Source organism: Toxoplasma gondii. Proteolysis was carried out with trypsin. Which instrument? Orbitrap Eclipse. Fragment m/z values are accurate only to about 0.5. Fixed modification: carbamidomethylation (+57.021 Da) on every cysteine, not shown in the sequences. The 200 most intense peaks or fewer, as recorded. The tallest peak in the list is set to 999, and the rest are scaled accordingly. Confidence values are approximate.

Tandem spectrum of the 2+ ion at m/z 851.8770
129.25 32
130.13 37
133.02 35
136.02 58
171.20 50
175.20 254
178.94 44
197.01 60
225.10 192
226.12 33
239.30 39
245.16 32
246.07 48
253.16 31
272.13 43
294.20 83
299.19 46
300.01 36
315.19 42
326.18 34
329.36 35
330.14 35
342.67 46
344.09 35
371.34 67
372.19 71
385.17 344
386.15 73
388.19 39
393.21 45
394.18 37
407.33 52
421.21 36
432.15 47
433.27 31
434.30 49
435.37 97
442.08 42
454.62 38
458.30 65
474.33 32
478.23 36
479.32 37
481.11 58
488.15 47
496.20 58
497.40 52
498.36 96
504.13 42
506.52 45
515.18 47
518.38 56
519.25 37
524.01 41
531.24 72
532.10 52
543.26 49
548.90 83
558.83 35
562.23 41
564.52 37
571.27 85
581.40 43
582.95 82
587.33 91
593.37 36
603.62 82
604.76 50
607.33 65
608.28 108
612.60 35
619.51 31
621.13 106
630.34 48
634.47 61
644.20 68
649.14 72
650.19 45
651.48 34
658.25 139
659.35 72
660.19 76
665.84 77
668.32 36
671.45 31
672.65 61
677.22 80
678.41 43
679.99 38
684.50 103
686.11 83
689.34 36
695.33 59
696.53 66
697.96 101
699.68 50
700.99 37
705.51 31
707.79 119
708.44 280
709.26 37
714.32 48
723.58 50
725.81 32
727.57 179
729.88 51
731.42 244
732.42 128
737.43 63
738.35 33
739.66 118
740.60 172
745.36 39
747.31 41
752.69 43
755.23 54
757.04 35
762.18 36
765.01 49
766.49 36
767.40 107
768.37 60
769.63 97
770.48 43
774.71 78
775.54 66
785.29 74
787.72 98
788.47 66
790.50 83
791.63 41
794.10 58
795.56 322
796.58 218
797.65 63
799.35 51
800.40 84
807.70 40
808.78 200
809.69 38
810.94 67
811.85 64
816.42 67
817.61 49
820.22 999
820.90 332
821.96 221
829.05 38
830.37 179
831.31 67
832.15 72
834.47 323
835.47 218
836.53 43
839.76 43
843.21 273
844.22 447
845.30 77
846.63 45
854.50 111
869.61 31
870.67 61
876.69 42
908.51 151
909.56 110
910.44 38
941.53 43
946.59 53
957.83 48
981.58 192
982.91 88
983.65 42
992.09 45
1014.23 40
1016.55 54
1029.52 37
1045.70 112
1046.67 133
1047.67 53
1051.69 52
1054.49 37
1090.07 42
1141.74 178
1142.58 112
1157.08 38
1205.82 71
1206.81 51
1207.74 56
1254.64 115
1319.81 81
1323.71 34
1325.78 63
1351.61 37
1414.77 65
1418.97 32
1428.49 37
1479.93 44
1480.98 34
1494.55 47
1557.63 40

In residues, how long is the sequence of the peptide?
It contains 14 residues.

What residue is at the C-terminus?
That is arginine (R).

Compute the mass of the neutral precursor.
1701.739 Da. Working: subtract the proton mass 1.00728 from the m/z, then multiply by 2.

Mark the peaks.
y1 +R 175.20; y3 +M(+15.99)L 435.37; y5 +GD 607.33; y6 +T 708.44; y7 +S 795.56; y9 +HL 1045.70; y10++ +C 603.62; y13++ +HCL 808.78; b2 +SH 225.10; b3 +C 385.17; b4 +L 498.36; b5 +C 658.25; b9++ 548.90; a5 630.34; a6 767.40; y8 or b7 908.51; p-H2O++ 843.21; b3 13C 386.15; b5 13C 659.35; y6 13C 709.26

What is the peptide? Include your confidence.
- SHCLCHLSTGDM(+15.99)LR - 99%

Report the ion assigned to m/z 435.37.
The peak at m/z 435.37 is the ion y3, which here means the last 3 residues (MLR), charge 1+.

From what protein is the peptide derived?
Adenylate kinase, putative (TGME49_224900, A0A125YJX9), residues 59 to 72.

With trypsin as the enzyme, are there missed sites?
No site was missed.